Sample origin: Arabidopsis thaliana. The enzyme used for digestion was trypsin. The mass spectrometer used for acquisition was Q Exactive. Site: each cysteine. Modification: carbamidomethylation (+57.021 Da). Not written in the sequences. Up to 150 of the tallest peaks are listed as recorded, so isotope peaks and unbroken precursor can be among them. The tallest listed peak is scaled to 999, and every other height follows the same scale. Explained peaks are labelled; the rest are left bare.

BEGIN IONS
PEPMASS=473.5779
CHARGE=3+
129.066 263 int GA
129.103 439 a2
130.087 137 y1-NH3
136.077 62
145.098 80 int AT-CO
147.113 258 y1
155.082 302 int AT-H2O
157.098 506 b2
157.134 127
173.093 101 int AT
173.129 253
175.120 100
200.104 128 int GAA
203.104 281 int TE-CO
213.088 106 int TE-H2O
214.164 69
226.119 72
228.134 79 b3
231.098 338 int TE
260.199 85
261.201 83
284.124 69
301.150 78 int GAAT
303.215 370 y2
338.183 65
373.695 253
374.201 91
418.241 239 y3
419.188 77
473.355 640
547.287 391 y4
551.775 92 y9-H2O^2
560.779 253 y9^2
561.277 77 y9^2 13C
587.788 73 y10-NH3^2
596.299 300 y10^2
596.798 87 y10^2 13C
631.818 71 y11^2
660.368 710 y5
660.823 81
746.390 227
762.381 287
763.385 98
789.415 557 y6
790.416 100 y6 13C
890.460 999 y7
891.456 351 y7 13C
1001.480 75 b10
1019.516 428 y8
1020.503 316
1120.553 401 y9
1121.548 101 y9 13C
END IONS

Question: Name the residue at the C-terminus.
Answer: Lysine (K)

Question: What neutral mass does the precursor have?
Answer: 1417.712 Da. Working: subtract the proton mass 1.00728 from the m/z, then multiply by 3.

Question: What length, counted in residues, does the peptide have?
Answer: Length: 13 residues.

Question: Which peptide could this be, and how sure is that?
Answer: VGAATETELEDRK (near certain)

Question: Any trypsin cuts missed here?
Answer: 1 missed: after R12.

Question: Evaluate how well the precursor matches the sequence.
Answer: The deviation from the calculated m/z of 473.5756 is +4.9 ppm.

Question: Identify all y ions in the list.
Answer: y1, y2, y3, y4, y5, y6, y7, y8, y9, y10 and y11.

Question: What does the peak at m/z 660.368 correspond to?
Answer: Ion: y5. m/z: 660.368. Corresponds to the last 5 residues (LEDRK), charge 1+.